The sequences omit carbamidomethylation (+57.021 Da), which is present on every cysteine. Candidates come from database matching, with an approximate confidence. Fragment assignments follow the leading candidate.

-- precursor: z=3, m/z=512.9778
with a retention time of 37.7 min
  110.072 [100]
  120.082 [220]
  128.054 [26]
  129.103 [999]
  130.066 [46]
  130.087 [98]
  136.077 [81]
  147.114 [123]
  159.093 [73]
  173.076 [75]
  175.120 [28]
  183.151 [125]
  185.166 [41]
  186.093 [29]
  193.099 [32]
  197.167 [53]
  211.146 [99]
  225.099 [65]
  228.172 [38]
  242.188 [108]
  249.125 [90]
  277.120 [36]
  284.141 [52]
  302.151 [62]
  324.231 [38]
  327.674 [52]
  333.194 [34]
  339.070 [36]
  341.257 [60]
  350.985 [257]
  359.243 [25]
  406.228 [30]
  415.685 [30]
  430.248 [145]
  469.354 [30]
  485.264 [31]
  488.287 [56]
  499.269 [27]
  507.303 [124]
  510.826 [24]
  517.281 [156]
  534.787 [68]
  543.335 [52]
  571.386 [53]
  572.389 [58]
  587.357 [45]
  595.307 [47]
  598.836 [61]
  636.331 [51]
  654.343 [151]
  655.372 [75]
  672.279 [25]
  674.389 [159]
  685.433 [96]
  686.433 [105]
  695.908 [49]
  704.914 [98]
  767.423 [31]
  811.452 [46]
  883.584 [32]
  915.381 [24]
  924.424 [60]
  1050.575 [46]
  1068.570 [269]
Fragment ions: 129.103 = y1-H2O; 1068.570 = y9; 120.082 = immonium F; 517.281 = y4; 654.343 = y5; 430.248 = y3; 507.303 = precursor-NH3+++; 147.114 = y1; 242.188 = int(IK); 110.072 = immonium H; 211.146 = b2-NH3; 704.914 = y12++; 130.087 = y1-NH3; 655.372 = y11++; 159.093 = immonium W; 534.787 = y9++; 225.099 = int(HS); 302.151 = int(PGF); 598.836 = y10++; 341.257 = b3; 284.141 = int(PW); 327.674 = y5++; 636.331 = y5-H2O; 695.908 = b12++; 324.231 = b3-NH3; 228.172 = b2; 333.194 = y2; 883.584 = b8; 767.423 = y6; 469.354 = b4; 499.269 = y4-H2O; 510.826 = b9++
Assignment: KVIKPGFIHSPWK
Assignment confidence: very strong
Calculated mass: 1535.8977 Da
Bonds covered: 10 of 12
Source protein: F-box/WD repeat-containing protein 7 (FBXW7, Q969H0)
Location: 340-352
Protein's organism: Homo sapiens
Stretches of unproven order: P5-F7
Likely also present: FESHGGGWGYSAHSVEAIR, charge 4, m/z 512.49; its peaks: 175.120 = y1; 277.120 = b2; 359.243 = y3; 488.287 = y4; 587.357 = y5; 672.279 = b7; 674.389 = y6; 811.452 = y7; 915.381 = b9

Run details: The sample comes from Homo sapiens. Cleavage enzyme: trypsin. Acquired with HCD fragmentation.